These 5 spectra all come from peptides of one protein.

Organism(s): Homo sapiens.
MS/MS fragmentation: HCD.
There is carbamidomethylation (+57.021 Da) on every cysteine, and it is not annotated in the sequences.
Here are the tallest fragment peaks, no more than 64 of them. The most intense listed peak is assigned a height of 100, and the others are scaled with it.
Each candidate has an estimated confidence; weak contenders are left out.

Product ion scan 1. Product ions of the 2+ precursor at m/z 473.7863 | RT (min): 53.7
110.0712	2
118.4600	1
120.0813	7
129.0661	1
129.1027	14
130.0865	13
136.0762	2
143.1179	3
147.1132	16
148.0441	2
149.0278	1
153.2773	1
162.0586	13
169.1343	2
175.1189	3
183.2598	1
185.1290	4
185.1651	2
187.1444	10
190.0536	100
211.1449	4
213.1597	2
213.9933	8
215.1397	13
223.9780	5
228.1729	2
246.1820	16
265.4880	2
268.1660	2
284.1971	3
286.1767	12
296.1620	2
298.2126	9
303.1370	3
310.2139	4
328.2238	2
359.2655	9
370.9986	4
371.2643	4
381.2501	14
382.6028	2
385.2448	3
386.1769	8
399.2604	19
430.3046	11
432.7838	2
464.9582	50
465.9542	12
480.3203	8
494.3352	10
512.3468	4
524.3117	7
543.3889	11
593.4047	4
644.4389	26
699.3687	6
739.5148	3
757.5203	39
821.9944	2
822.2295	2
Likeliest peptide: [Acetyl]-M[Oxidation]LTLALVK - 99%
Fragment matches: y(1)-H2O = 129.1027; y(1)-NH3 = 130.0865; y(1) = 147.1132; a(1) = 162.0586; internal LA = 185.1290; internal LV-CO = 185.1651; internal LT-CO = 187.1444; b(1) = 190.0536; internal LV = 213.1597; internal LT = 215.1397; y(2)-H2O = 228.1729; y(2) = 246.1820; internal TLA-H2O = 268.1660; internal ALV = 284.1971; internal TLA = 286.1767; internal LAL = 298.2126; b(2) = 303.1370; internal LTL-H2O = 310.2139; internal LTL = 328.2238; y(3) = 359.2655; b(3)-H2O = 386.1769; internal LTLA = 399.2604; y(4) = 430.3046; b(5)-CH4SO = 524.3117; y(5) = 543.3889; y(6) = 644.4389; y(7)-H2O = 739.5148; y(7) = 757.5203

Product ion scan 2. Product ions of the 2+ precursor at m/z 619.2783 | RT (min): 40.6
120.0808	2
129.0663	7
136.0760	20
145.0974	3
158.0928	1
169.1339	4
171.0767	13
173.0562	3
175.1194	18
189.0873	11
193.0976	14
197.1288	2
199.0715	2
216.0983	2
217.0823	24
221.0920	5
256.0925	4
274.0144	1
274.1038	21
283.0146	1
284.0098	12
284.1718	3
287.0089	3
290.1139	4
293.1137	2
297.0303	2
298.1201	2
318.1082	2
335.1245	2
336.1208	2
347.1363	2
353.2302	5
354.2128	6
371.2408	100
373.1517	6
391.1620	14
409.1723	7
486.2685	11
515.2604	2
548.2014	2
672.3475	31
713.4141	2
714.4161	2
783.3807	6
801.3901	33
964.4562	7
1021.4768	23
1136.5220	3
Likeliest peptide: TDGYEWDPVR - 99%
Fragment matches: imm Y = 136.0760; y(1)-NH3 = 158.0928; internal PV-CO = 169.1339; internal DG = 173.0562; y(1) = 175.1194; a(2) = 189.0873; internal GY-CO = 193.0976; internal PV = 197.1288; b(2)-H2O = 199.0715; b(2) = 217.0823; internal GY = 221.0920; b(3)-H2O = 256.0925; b(3) = 274.1038; internal YE = 293.1137; internal DGY = 336.1208; y(3)-H2O = 353.2302; y(3)-NH3 = 354.2128; y(3) = 371.2408; y(4) = 486.2685; b(5)-H2O = 548.2014; y(5) = 672.3475; y(6)-H2O = 783.3807; y(6) = 801.3901; y(7) = 964.4562; y(8) = 1021.4768

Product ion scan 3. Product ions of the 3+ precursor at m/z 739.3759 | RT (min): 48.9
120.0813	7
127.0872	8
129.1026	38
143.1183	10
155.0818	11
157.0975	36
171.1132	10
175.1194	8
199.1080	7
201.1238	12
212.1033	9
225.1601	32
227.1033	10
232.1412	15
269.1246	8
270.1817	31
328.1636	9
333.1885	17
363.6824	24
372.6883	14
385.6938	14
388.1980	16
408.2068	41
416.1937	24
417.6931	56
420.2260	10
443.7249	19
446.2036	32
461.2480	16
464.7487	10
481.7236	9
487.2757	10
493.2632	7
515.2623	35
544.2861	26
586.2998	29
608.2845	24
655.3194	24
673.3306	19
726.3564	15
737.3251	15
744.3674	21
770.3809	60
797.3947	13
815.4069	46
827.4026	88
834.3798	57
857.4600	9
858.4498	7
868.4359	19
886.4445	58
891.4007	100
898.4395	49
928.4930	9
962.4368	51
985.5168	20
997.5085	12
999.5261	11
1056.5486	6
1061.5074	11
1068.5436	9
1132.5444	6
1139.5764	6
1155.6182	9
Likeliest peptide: GVLPGGGFVASAAAVAGPEM[Oxidation]QTGR - 99%
Fragment matches: imm F = 120.0813; a(2) = 129.1026; b(2) = 157.0975; y(1) = 175.1194; internal PGG = 212.1033; y(2) = 232.1412; internal PGGG = 269.1246; b(3) = 270.1817; y(3) = 333.1885; y(7)-CH4SO(2+) = 385.6938; internal PGGGF = 416.1937; y(7)(2+) = 417.6931; y(8)(2+) = 446.2036; y(4) = 461.2480; y(9)(2+) = 481.7236; internal PGGGFV = 515.2623; y(5)-CH4SO = 544.2861; y(5) = 608.2845; y(6)-CH4SO = 673.3306; y(6) = 737.3251; y(7)-CH4SO = 770.3809; y(8)-CH4SO = 827.4026; y(7) = 834.3798; y(8) = 891.4007; y(9)-CH4SO = 898.4395; y(9) = 962.4368; y(10)-CH4SO = 997.5085; y(10) = 1061.5074; y(11)-CH4SO = 1068.5436; y(11) = 1132.5444; y(12)-CH4SO = 1139.5764; b(14) = 1155.6182

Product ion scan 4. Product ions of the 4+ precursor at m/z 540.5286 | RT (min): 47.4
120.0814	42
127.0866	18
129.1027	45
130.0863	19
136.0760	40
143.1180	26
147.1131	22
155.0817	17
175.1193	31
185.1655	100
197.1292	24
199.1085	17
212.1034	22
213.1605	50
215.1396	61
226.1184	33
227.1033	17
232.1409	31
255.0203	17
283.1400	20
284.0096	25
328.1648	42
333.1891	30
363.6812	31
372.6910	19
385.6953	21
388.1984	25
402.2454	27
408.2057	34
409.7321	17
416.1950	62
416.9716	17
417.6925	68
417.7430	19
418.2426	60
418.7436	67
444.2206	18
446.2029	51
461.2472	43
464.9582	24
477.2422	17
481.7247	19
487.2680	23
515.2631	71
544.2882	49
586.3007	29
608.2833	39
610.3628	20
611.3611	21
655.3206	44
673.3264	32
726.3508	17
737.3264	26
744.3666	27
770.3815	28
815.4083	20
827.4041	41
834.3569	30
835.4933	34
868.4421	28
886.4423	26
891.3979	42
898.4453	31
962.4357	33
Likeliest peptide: VLPGGGFVASAAAVAGPEM[Oxidation]QTGR - 99%
Fragment matches: imm F = 120.0814; y(1) = 175.1193; a(2) = 185.1655; internal PGG = 212.1034; b(2) = 213.1605; internal AGP = 226.1184; y(2) = 232.1409; y(3) = 333.1891; y(7)-CH4SO(2+) = 385.6953; internal PGGGF = 416.1950; y(7)(2+) = 417.6925; y(4)-NH3 = 444.2206; y(8)(2+) = 446.2029; y(4) = 461.2472; y(9)(2+) = 481.7247; internal PGGGFV = 515.2631; y(5)-CH4SO = 544.2882; y(5) = 608.2833; y(6)-CH4SO = 673.3264; y(6) = 737.3264; y(7)-CH4SO = 770.3815; y(8)-CH4SO = 827.4041; y(8) = 891.3979; y(9)-CH4SO = 898.4453; y(9) = 962.4357

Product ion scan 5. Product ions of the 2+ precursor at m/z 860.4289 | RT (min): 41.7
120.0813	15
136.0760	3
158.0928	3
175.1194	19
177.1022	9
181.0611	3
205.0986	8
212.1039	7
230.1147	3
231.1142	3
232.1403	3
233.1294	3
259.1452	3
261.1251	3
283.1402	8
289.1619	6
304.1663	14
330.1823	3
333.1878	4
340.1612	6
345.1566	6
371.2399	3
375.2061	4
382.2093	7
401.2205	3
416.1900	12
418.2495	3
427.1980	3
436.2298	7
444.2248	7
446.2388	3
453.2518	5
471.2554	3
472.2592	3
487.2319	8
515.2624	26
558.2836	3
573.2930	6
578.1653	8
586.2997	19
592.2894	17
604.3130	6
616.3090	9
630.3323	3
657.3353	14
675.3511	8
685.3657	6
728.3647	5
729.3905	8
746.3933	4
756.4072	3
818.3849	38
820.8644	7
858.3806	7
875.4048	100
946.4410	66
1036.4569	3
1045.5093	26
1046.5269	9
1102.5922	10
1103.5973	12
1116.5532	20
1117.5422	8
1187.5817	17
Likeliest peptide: GFVASAAAVAGPEMQTGR - 99%
Fragment matches: imm F = 120.0813; y(1)-NH3 = 158.0928; y(1) = 175.1194; a(2) = 177.1022; b(2) = 205.0986; internal QT-H2O = 212.1039; internal QT = 230.1147; y(2) = 232.1403; b(3) = 304.1663; y(3) = 333.1878; b(4) = 375.2061; b(5)-H2O = 444.2248; b(6)-H2O = 515.2624; b(7)-H2O = 586.2997; y(5) = 592.2894; b(7) = 604.3130; b(8)-H2O = 657.3353; b(8) = 675.3511; b(9)-H2O = 756.4072; y(7) = 818.3849; y(8)-NH3 = 858.3806; y(8) = 875.4048; y(9) = 946.4410; y(10) = 1045.5093; y(11) = 1116.5532; y(12) = 1187.5817

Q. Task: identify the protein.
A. EGF-containing fibulin-like extracellular matrix protein 1 (EFEMP1, Q12805).

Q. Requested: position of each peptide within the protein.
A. MLTLALVK (9-16), TDGYEWDPVR (30-39), GVLPGGGFVASAAAVAGPEMQTGR (111-134), VLPGGGFVASAAAVAGPEMQTGR (112-134), GFVASAAAVAGPEMQTGR (117-134).

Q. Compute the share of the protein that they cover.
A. That is 42 of 493 residues, so 9%.